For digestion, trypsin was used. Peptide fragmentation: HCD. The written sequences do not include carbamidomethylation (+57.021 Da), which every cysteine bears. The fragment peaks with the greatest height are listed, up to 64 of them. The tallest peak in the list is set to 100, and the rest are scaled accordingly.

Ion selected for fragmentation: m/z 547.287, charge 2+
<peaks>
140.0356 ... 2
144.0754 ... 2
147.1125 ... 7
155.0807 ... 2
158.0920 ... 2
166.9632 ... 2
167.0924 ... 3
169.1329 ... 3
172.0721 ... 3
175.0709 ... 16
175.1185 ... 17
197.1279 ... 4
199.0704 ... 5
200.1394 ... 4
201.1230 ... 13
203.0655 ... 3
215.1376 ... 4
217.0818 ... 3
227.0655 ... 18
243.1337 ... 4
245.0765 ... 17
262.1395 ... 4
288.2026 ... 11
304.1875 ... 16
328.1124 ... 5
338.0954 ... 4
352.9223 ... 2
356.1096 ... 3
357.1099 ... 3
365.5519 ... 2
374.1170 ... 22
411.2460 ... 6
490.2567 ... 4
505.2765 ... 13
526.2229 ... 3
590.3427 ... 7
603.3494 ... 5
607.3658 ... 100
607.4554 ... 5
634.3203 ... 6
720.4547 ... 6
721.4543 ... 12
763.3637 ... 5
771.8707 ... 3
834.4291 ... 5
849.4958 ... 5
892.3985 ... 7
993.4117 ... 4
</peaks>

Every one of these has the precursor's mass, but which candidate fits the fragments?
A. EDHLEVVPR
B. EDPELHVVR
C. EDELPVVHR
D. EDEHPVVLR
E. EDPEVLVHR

Final answer: C, EDELPVVHR. Series b and y, matched ions: 3 for A, 3 for B, 8 for C, 6 for D and 4 for E.

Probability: 99%
Identified fragments: 158.0920 = y(1)-17 | 169.1329 = internal PV-28 | 175.1185 = y(1) | 197.1279 = internal PV | 215.1376 = internal EL-28 | 217.0818 = a(2) | 227.0655 = b(2)-18 | 243.1337 = internal EL | 245.0765 = b(2) | 304.1875 = y(5)^2 | 356.1096 = b(3)-18 | 374.1170 = b(3) | 411.2460 = y(3) | 590.3427 = y(5)-17 | 607.3658 = y(5) | 720.4547 = y(6) | 849.4958 = y(7)
Likely also present: DSEEEGGPFK/2 at m/z 547.74, with 147.1125 = y(1) | 203.0655 = b(2) | 505.2765 = y(5) | 634.3203 = y(6) | 763.3637 = y(7) | 892.3985 = y(8)